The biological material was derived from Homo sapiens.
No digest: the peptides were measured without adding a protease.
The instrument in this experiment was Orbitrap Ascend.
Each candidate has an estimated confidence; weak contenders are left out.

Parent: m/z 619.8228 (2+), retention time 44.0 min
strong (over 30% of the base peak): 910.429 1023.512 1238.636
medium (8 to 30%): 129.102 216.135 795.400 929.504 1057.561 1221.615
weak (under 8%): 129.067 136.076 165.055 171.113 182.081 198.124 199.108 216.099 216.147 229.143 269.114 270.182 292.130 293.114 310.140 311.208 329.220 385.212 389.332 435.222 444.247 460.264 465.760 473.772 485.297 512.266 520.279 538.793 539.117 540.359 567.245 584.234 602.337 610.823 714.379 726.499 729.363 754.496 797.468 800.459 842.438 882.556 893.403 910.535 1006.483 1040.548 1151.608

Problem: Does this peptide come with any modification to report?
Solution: Nope.

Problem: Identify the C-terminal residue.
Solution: Tyrosine (Y)

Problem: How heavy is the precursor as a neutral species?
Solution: Subtract 1.00728 from the m/z and multiply the result by 2: 1237.631 Da.

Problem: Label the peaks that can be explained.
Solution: y1 +Y at 182.08, y2 +Q at 310.14, y6 at 795.40, y7 +D at 910.43, y8 +I at 1023.51, y9 +K at 1151.61, b2 +SK at 216.14, b3 +I at 329.22, b4 +D at 444.25, b7 +SRL at 800.46, b8 +E at 929.50, b9 +Q at 1057.56, y2-H2O at 292.13, y2-NH3 at 293.11, y7-NH3 at 893.40, y8-NH3 at 1006.48, b2-H2O at 198.12, b2-NH3 at 199.11, b3-H2O at 311.21, b9-H2O++ at 520.28, precursor-H2O++ at 610.82, precursor at 1238.64, Y immonium at 136.08

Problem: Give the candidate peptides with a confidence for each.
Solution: SKIDSRLEQY (0.99)

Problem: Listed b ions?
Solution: b2, b3, b4, b7, b8 and b9.

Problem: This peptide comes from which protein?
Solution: Caldesmon (CALD1, Q05682), residues 673 to 682.

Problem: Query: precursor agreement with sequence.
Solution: Calc. m/z 619.8224, error +0.6 ppm.

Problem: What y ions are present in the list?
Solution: y1, y2, y6, y7, y8 and y9.